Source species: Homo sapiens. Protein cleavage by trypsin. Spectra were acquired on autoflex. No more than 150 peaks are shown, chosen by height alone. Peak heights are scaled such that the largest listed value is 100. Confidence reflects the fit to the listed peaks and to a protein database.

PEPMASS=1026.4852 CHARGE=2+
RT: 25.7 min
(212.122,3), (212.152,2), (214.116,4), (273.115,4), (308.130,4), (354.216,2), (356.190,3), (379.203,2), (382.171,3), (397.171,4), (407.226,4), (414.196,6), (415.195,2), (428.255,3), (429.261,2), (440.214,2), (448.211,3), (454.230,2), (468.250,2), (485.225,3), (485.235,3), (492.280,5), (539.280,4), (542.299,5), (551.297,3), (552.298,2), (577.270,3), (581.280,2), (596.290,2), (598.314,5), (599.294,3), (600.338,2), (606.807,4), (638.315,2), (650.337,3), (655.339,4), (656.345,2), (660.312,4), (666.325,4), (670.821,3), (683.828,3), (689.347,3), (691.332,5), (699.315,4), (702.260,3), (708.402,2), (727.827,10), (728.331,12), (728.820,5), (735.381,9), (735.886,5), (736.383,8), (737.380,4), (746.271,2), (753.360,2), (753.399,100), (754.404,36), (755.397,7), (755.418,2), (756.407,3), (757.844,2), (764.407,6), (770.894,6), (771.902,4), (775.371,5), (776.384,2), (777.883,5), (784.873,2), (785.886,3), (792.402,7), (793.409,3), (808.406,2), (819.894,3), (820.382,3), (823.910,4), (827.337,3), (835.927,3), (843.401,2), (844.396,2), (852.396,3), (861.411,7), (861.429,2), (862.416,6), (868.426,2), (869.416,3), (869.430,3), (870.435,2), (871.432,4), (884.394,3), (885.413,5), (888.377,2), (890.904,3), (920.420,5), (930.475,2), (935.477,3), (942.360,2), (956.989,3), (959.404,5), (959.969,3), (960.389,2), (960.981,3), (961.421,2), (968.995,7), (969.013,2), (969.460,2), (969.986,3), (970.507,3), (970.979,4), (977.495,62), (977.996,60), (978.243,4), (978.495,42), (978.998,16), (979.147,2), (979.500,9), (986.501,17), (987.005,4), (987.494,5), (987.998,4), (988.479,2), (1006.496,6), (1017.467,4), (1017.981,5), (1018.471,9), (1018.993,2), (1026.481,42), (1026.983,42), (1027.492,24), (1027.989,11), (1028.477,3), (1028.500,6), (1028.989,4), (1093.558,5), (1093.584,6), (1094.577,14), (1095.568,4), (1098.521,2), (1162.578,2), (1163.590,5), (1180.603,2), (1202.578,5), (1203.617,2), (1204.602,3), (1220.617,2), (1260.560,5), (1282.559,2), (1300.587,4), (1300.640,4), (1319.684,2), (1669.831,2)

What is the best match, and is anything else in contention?
NVAEALGHS(+79.97)PKDPGGGGGPVR
Probability correct: 0.99

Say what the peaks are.
b2: 214.12
y3-NH3: 354.22
b4-NH3: 397.17
b4: 414.20
b4 13C: 415.20
y4: 428.26
y5-NH3: 468.25
b5: 485.24
y6: 542.30
b6-NH3: 581.28
b6: 598.31
b7-NH3: 638.32
y14-H3PO4^2: 650.34
b7: 655.34
b7 13C: 656.35
y14^2: 699.32
y15^2: 727.83
y15^2 13C: 728.33
y16-H3PO4^2: 735.38
y16-H3PO4^2 13C: 735.89
y9: 753.40
y9 13C: 754.40
y17-H3PO4^2: 770.89
b8-NH3: 775.37
b8: 792.40
b8 13C: 793.41
y17^2: 819.89
b9-H3PO4: 861.43
y10: 868.43
y18^2: 884.39
b9-NH3: 942.36
b9: 959.40
y20^2: 969.46
precursor-H3PO4^2: 977.50
precursor-H3PO4^2 13C: 978.00
precursor-H3PO4^2 13C2: 978.50
precursor-H3PO4^2 13C3: 979.00
precursor-H2O^2: 1017.47
precursor^2: 1026.48
precursor^2 13C: 1026.98
precursor^2 13C2: 1027.49
precursor^2 13C3: 1027.99
y12: 1093.58
y13-H3PO4: 1162.58
y13: 1260.56
b12-NH3: 1282.56
y18-H3PO4: 1669.83